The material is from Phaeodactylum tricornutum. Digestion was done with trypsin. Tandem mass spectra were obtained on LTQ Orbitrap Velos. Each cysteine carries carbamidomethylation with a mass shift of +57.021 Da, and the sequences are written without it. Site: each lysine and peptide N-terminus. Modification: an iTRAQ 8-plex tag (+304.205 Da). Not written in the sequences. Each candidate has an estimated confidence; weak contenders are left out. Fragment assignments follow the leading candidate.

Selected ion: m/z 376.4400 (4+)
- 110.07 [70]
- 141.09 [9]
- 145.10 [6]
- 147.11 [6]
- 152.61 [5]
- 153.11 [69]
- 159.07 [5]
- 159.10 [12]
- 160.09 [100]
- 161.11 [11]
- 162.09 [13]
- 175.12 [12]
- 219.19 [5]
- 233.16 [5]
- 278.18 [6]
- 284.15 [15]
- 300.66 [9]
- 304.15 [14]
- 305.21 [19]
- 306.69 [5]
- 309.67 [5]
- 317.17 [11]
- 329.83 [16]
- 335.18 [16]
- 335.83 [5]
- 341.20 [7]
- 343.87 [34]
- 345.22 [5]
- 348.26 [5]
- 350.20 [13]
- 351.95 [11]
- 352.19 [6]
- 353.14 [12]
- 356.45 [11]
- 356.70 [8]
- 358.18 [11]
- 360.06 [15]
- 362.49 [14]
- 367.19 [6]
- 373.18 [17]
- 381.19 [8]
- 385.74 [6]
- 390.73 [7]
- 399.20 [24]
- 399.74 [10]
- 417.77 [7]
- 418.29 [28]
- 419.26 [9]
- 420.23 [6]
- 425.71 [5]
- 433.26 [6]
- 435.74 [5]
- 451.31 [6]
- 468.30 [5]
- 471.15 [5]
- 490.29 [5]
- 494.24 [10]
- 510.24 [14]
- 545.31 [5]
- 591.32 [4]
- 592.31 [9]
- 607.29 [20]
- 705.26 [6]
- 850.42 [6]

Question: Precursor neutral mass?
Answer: It is 1501.731 Da, since (m/z − 1.00728) × 4 gives that value.

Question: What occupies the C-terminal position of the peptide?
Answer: Residue: arginine (R).

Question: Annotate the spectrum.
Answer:
m/z 175.12: y1 +R
m/z 471.15: y3 +S(+79.97)E
m/z 705.26: y5 +PH
m/z 353.14: y5 2+
m/z 362.49: y9 3+
m/z 418.29: b1 +L
m/z 278.18: b2 2+ +H
m/z 306.69: b3 2+ +G
m/z 350.20: b4 2+ +S
m/z 399.74: b5 2+ +V
m/z 373.18: y3-H3PO4
m/z 510.24: y4-H3PO4
m/z 607.29: y5-H3PO4
m/z 304.15: y5-H3PO4 2+
m/z 850.42: y8-H3PO4
m/z 425.71: y8-H3PO4 2+
m/z 494.24: y9-H3PO4 2+
m/z 341.20: b4-H2O 2+
m/z 390.73: b5-H2O 2+
m/z 351.95: parent-H3PO4 4+
m/z 381.19: internal HGSV
m/z 110.07: H immonium
m/z 305.21: tag ion

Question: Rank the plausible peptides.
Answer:
* LHGSVPHS(+79.97)ER (0.99)

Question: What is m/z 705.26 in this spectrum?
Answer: m/z: 705.26 | Ion: y5 | Description: the last 5 residues (PHSER), charge 1+

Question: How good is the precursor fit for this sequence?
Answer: -2.4 ppm, based on a calculated m/z of 376.4409.

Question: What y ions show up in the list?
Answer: y1, y3, y5 and y9.

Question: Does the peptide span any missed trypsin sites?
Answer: No missed sites.